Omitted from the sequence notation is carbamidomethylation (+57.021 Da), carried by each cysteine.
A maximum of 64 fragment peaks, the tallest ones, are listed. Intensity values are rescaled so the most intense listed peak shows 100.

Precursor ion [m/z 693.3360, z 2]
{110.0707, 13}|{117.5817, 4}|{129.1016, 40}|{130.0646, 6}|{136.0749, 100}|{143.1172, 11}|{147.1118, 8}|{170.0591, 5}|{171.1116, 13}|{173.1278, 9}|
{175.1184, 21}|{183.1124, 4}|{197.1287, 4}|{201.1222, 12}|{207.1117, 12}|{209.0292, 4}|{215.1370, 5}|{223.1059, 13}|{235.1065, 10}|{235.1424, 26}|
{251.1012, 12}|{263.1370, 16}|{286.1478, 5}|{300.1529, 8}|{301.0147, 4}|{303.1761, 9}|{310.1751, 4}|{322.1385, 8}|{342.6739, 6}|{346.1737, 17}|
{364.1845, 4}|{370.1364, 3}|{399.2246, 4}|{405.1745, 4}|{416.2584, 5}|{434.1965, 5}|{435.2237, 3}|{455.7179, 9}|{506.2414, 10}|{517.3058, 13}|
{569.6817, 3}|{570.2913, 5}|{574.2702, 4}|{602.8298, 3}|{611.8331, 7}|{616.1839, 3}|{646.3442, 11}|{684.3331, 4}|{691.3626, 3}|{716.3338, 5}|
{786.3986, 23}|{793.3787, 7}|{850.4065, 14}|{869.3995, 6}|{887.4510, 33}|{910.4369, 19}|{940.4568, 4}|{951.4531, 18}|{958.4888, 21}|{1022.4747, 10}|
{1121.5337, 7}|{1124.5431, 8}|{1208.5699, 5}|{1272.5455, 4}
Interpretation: LSYATGM(+15.99)ETIQR (prob. 99%)
Modifications: oxidation on M7
Elemental formula: C58H96N16O21S
Intensity explained: 47%
Bonds covered: 10 of 11
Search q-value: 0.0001
Source protein: Aminotransferase (aspC, A0A0K2GBZ8)
Protein positions: 373-384
Observed mass: 1384.657 Da
Residues the ladder does not order: L1-S2
Peak labels:
175.1184 y1
303.1761 y2
416.2584 y3
517.3058 y4
646.3442 y5
793.3787 y6
850.4065 y7
951.4531 y8
1022.4747 y9
201.1222 b2
364.1845 b3
435.2237 b4
286.1478 y2-NH3
887.4510 y8-CH4SO
958.4888 y9-CH4SO
183.1124 b2-H2O
346.1737 b3-H2O
173.1278 a2
684.3331 prec-H2O^2+
322.1385 internal SYA
136.0749 immonium Y

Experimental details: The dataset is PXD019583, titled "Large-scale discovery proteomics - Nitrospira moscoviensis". Organism of origin: Nitrospira moscoviensis. Recorded for this sample: run type: fraction series; strain: M-1; genome: NZ_CP011801.1; material: cells; medium: NOB mineral salts medium with nitrite; setting: membrane bioreactor, steady state; extract: soluble protein fraction, high pH reversed-phase fractionated; fraction: high pH fraction 4. The proteins were cleaved with trypsin. Tandem mass spectra were obtained on Q Exactive.